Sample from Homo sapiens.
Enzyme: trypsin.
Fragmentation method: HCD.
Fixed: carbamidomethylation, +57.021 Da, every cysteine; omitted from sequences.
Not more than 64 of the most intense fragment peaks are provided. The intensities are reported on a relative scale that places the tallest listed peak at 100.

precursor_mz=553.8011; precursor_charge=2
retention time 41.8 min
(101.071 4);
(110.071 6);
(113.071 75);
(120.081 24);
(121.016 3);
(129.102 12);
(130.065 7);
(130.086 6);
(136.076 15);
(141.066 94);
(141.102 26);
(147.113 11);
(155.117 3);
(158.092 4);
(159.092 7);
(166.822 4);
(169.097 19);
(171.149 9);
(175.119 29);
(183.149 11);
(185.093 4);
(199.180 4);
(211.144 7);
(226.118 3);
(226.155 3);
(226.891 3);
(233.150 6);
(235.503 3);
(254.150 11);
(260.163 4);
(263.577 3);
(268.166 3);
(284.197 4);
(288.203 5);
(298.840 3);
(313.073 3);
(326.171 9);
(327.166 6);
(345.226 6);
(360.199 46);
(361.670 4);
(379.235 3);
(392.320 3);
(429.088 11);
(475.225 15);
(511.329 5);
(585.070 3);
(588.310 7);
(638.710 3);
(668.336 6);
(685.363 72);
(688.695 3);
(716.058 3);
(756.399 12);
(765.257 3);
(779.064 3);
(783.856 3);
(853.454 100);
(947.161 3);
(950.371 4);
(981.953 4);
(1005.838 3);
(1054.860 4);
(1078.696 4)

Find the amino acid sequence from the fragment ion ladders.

The precursor ion (m/z 553.8011, charge 2+) has a neutral mass of 1105.588 Da.

For the y series, read from the C-terminus and start from water plus a proton (19.018):
y1 175.119: +156.101 = R
y3 360.199: +185.080 = a gap, perhaps A + N, or G + Q
y4 475.225: +115.026 = D
y5 588.310: +113.085 = L/I
y6 685.363: +97.053 = P
y7 756.399: +71.036 = A
y8 853.454: +97.055 = P
From the final y ion to the whole peptide (MH+): 253.14 = a gap, perhaps P + R

Reading from the N-terminal end, the b series starts at a proton (1.007):
b1 141.066: +140.059 = P with the terminal +43.01
b2 254.150: +113.084 = L/I

These steps get as far as (+43.01)-PLPAPLD[gap 185.080]R, leaving the gaps open. Mass does not tell L from I, so L stands for either.

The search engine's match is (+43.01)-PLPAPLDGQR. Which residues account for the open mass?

The gap of 185.080 is GQ, calculated 185.080.
Whole peptide: calculated 1105.588 Da, measured 1105.588.

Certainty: very high, 99%
Peak assignments:
immonium Q: 101.071
a1: 113.071
b1: 141.066
internal PA-CO: 141.102
y1-NH3: 158.092
internal PA: 169.097
y1: 175.119
internal LP-CO: 183.149
internal LP: 211.144
a2: 226.155
b2: 254.150
internal PLD: 326.171
y3: 360.199
internal LPAP: 379.235
y4: 475.225
y5: 588.310
y6-NH3: 668.336
y6: 685.363
y7: 756.399
y8: 853.454